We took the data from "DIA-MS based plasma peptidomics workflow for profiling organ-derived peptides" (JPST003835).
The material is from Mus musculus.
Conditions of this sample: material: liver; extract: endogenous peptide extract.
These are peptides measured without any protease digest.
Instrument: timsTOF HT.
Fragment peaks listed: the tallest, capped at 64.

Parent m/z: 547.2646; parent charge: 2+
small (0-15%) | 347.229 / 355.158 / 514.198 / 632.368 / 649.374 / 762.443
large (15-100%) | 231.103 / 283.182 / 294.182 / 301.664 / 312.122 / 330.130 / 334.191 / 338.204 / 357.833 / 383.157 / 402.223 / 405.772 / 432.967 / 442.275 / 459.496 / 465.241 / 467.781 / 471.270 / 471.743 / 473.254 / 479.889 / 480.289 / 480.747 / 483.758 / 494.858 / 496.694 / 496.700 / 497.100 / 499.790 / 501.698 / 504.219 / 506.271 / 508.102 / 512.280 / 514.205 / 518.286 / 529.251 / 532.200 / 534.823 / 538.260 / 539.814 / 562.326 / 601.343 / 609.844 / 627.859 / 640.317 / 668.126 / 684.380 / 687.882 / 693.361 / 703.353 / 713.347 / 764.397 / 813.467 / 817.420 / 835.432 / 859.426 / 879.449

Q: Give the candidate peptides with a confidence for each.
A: EEAAMKAKTD - 0.99

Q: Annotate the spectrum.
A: 562.326 y5, 693.361 y6 +M, 764.397 y7 +A, 835.432 y8 +A, 330.130 b3 +EEA, 532.200 b5 +AM, 859.426 b8 +KAK, 480.747 b9²⁺ +T, 817.420 y8-H2O, 312.122 b3-H2O, 383.157 b4-H2O, 514.198 b5-H2O, 471.743 b9-H2O²⁺, 538.260 precursor-H2O²⁺